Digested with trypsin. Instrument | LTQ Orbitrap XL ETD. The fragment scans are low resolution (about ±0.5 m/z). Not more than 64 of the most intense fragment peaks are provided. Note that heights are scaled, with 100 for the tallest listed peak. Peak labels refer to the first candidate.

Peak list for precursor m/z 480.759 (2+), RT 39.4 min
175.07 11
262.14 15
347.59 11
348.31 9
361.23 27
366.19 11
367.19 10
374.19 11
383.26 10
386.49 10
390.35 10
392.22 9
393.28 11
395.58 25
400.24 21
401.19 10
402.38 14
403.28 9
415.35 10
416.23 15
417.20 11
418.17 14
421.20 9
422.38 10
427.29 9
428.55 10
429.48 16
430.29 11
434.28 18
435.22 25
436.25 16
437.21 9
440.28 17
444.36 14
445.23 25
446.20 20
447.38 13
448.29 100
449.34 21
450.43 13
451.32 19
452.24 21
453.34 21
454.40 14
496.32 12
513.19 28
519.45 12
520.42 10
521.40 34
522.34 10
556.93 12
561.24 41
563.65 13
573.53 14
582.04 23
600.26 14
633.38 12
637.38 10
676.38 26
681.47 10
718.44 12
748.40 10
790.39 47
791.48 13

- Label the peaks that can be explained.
  175.07 y1 +R
262.14 y2 +S
361.23 y3 +V
448.29 y4 +S
561.24 y5 +L
676.38 y6 +D
790.39 y7 +N
400.24 b4
513.19 b5 +L
600.26 b6 +S
449.34 y4 iso1
791.48 y7 iso1

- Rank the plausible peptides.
  GLNDLSVSR
How sure: very high, 99%
Other contenders: none close

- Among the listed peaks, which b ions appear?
  b4, b5 and b6.

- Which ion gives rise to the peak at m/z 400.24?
  You are looking at b4 at m/z 400.24, which corresponds to the first 4 residues (GLND), charge 1+.

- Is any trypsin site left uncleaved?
  There are none.